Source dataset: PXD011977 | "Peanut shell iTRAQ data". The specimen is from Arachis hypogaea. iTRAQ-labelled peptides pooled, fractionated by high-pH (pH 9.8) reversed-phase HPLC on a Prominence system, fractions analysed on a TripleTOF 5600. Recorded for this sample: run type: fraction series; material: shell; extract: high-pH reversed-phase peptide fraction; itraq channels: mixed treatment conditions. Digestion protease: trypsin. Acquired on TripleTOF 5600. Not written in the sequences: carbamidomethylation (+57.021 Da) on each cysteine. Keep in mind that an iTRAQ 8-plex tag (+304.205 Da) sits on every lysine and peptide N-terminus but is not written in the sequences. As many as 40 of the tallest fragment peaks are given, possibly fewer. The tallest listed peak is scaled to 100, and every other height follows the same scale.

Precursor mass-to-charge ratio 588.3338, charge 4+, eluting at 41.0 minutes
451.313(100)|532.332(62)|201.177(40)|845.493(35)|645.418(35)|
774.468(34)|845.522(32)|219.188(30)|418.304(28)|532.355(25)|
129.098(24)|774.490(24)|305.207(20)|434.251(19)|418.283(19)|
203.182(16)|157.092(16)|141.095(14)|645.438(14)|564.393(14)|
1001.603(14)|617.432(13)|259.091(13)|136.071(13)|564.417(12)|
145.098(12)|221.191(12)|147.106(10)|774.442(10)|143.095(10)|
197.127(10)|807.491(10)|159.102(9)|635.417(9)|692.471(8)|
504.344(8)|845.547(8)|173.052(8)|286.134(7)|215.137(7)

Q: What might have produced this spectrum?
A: LNLEAVGVELDSNGAIK
Match probability: 0.99

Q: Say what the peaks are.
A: y1 (451.313); b2 (532.332); b5 (845.493); b3 (645.418); b4 (774.468); b1 (418.304); tag ion (305.207); y2 (564.393); b7 (1001.603); a3 (617.432); y4 (692.471); a2 (504.344)

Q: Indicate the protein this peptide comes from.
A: Glutathione reductase (Ahy_A05g021745, A0A445CYF4), residues 303 to 319; the same sequence is also encoded elsewhere (other genes: 1).

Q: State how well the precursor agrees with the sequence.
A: Expected m/z 588.3414; deviation -12.9 ppm.

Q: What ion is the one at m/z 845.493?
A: You are looking at b5 at m/z 845.493, which corresponds to the first 5 residues (LNLEA), charge 1+.